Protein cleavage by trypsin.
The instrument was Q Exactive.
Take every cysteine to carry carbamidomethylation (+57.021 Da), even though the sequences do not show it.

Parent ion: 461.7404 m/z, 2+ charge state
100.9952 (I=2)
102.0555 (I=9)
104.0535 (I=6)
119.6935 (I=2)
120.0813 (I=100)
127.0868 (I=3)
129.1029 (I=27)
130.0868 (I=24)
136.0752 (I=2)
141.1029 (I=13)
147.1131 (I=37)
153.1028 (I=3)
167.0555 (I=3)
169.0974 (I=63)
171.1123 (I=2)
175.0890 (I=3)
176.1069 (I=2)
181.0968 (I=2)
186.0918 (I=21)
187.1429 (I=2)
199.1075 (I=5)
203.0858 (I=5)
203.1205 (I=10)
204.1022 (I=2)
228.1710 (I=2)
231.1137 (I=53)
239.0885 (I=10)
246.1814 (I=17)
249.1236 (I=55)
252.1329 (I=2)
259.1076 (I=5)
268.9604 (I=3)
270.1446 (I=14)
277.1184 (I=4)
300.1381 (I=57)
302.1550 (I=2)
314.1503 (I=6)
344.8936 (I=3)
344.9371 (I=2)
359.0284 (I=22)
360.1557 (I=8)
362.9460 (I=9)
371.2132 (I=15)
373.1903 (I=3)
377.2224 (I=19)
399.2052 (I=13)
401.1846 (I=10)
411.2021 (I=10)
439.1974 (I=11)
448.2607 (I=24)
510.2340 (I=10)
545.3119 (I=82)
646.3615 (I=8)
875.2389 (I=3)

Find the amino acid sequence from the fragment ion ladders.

With a charge of 2+, the precursor at m/z 461.7404 amounts to 921.466 Da as a neutral molecule.

With water plus a proton (19.018) as the starting point, the y ladder from the C-terminus reads:
y1 147.1131: +128.0953 = K
y2 246.1814: +99.0683 = V
y3 377.2224: +131.0410 = M
y4 448.2607: +71.0383 = A
y5 545.3119: +97.0512 = P
y6 646.3615: +101.0496 = T
From the end of the y ladder to the whole peptide (MH+): 276.11 = perhaps E + F (order unknown)

Result: [276.11]TPAMVK, incomplete where a mass is shown.

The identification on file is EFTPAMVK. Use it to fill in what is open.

Gap 276.11 -> EF (276.111)
The whole peptide comes to 921.463 Da, against 921.466 measured.

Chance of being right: 0.99
Interpreted peaks:
m/z 102.0555: a1+
m/z 104.0535: Imm-M
m/z 120.0813: Imm-F
m/z 129.1029: y1-H2O+
m/z 130.0868: y1-NH3+
m/z 141.1029: int. PA-CO
m/z 147.1131: y1+
m/z 169.0974: int. PA
m/z 171.1123: int. TP-CO
m/z 175.0890: int. AM-CO
m/z 181.0968: int. TP-H2O
m/z 199.1075: int. TP
m/z 203.0858: int. AM
m/z 228.1710: y2-H2O+
m/z 246.1814: y2+
m/z 249.1236: a2+
m/z 252.1329: int. TPA-H2O
m/z 259.1076: b2-H2O+
m/z 270.1446: int. TPA
m/z 277.1184: b2+
m/z 300.1381: int. PAM
m/z 302.1550: int. AMV
m/z 360.1557: b3-H2O+
m/z 377.2224: y3+
m/z 399.2052: int. PAMV
m/z 401.1846: int. TPAM
m/z 448.2607: y4+
m/z 545.3119: y5+
m/z 646.3615: y6+